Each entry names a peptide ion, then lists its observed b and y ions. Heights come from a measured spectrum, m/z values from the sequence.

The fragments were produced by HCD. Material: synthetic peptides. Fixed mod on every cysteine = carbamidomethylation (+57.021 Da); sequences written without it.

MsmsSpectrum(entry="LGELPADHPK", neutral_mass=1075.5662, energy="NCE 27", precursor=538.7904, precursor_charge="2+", data=[
    (147.113,0.004,"y1"),
    (171.113,0.146,"b2"),
    (244.166,0.062,"y2"),
    (300.155,0.677,"b3"),
    (332.674,0.107,"y6^2+"),
    (381.224,0.042,"y3"),
    (389.216,0.055,"y7^2+"),
    (413.239,0.197,"b4"),
    (453.738,0.029,"y8^2+"),
    (482.248,0.078,"y9^2+"),
    (496.251,0.013,"y4"),
    (510.292,0.006,"b5"),
    (567.289,0.034,"y5"),
    (581.329,0.003,"b6"),
    (664.341,1.000,"y6"),
    (696.356,0.008,"b7"),
    (777.425,0.100,"y7"),
    (833.415,0.029,"b8"),
    (906.468,0.034,"y8"),
    (930.468,0.002,"b9"),
    (963.489,0.074,"y9")
])

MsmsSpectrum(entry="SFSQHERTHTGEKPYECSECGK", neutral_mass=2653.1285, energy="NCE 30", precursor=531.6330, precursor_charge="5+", data=[
    (147.113,0.289,"y1"),
    (204.134,0.445,"y2"),
    (235.108,0.433,"b2"),
    (364.165,0.824,"y3"),
    (493.208,0.262,"y4"),
    (565.218,0.327,"y9^2+"),
    (580.240,0.887,"y5"),
    (689.967,0.431,"y17^3+"),
    (722.298,0.329,"y12^2+"),
    (735.653,1.000,"y18^3+"),
    (740.270,0.687,"y6"),
    (772.821,0.592,"y13^2+")
])

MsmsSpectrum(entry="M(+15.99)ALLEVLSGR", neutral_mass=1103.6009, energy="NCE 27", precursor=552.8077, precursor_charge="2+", data=[
    (175.119,0.029,"y1"),
    (219.080,0.517,"b2"),
    (232.140,0.051,"y2"),
    (319.172,0.159,"y3"),
    (330.687,0.005,"y6^2+"),
    (332.164,0.727,"b3"),
    (387.229,0.007,"y7^2+"),
    (432.257,0.230,"y4"),
    (443.771,0.013,"y8^2+"),
    (445.248,0.112,"b4"),
    (531.325,0.335,"y5"),
    (574.291,0.072,"b5"),
    (660.367,0.722,"y6"),
    (673.359,0.059,"b6"),
    (773.452,1.000,"y7"),
    (786.443,0.022,"b7"),
    (873.475,0.009,"b8"),
    (886.536,0.519,"y8"),
    (957.573,0.094,"y9")
])